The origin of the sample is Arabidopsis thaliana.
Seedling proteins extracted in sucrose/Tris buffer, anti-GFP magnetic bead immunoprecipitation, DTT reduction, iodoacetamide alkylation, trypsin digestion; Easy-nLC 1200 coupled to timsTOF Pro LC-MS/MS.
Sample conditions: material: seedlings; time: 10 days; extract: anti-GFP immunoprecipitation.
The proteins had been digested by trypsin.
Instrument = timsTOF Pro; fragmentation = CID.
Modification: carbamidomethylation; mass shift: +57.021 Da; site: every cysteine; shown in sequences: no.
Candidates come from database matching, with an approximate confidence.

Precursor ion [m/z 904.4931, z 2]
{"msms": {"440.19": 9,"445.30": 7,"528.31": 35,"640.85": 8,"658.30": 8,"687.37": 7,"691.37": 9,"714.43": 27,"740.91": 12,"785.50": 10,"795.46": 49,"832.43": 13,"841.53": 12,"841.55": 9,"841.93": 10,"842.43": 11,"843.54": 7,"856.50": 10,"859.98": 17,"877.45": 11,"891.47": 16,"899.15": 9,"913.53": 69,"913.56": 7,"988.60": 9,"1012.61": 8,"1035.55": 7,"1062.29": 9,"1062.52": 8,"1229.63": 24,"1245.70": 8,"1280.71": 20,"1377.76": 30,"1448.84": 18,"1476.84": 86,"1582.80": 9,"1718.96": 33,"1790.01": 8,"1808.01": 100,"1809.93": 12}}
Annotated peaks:
mz,ion
528.31,y5
640.85,b11^2
691.37,y6
795.46,b14^2
841.53,b8
859.98,b15^2
988.60,b9
1280.71,b11
1377.76,b12
1448.84,a13
1476.84,b13
1718.96,b15
1808.01,precursor
Rank 1: KLTGKDVVFEYPVIEA
Probability correct: 90%
Monoisotopic mass: 1806.9768 Da; Error: -2.8 ppm; Intensity explained: 55%; Backbone bonds with an ion: 8 of 15; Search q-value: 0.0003; Species: Arabidopsis thaliana